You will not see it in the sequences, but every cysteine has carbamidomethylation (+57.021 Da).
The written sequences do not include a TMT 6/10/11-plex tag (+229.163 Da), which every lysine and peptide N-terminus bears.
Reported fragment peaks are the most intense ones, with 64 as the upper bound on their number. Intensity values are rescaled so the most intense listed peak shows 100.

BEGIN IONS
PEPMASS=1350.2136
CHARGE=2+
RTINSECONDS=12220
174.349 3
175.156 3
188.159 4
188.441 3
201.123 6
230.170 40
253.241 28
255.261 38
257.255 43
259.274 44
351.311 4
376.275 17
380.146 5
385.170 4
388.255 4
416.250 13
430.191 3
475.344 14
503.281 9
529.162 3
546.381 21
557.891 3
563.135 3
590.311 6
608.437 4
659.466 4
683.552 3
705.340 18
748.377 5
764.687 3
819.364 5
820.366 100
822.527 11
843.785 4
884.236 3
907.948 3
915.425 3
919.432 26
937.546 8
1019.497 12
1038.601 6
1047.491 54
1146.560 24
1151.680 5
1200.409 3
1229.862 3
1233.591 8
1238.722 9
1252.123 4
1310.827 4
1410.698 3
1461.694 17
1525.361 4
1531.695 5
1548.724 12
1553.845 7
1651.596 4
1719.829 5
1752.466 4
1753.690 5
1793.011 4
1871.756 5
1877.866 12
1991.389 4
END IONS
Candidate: WSSDDVQVSDISLTDYIAVK
Estimated probability: 99%
Chemical formula: C115[13C]8H193N25[15N]2O40
Theoretical neutral mass: 2698.4107 Da
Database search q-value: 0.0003
Neutral mass: 2698.413 Da
Ion assignments:
376.275  y1
475.344  y2
546.381  y3
659.466  y4
822.527  y5
937.546  y6
1038.601  y7
1151.680  y8
1238.722  y9
1553.845  y12
416.250  b1
503.281  b2
590.311  b3
705.340  b4
820.366  b5
919.432  b6
1047.491  b7
1146.560  b8
1233.591  b9
1461.694  b11
1548.724  b12
1531.695  b12-NH3
388.255  a1
1019.497  a7
201.123  internal IS
380.146  internal TDY
430.191  internal QVSD
230.170  tag ion

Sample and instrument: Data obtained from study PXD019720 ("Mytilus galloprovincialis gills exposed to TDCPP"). This sample is of Mytilus galloprovincialis origin. Proteins were cut into peptides with trypsin. Data were collected on LTQ Orbitrap Elite.